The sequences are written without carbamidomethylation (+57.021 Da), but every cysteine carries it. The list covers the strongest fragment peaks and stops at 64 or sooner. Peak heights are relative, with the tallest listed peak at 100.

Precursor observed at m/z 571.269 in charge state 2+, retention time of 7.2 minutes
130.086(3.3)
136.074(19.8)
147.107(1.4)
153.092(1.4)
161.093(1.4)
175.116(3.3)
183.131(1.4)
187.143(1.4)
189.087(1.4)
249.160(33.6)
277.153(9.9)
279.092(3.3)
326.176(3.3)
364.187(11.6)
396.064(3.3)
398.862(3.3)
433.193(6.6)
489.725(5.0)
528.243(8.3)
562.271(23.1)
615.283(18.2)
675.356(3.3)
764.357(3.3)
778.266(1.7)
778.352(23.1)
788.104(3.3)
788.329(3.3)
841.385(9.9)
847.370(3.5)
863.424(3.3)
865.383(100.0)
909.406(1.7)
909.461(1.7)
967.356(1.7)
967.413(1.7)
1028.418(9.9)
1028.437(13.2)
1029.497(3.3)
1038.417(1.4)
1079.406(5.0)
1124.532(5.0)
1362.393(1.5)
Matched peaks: 865.38 y7+; 249.16 a2+; 562.27 precursor-H2O++; 778.35 y6+; 136.07 imm. Y; 615.28 y5+; 1028.44 y8+; 364.19 b3+; 277.15 b2+; 528.24 y4+; 433.19 y7++; 847.37 y7-H2O+; 175.12 y1+; 967.41 b8+
Top hit: LYSYSDTHR (confident)
Modifications: none
Elemental formula: C50H72N14O17
Cleavages seen: 6 of 8
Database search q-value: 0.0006
Order not shown by the fragments: D6-H8

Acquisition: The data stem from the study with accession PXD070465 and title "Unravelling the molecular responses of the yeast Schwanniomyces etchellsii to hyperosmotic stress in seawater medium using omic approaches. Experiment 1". Sample conditions: organism: Schwanniomyces etchellsii; strain: CECT 11406; material: yeast cells. Digestion of the proteins employed trypsin. The instrument in this experiment was TripleTOF 6600+.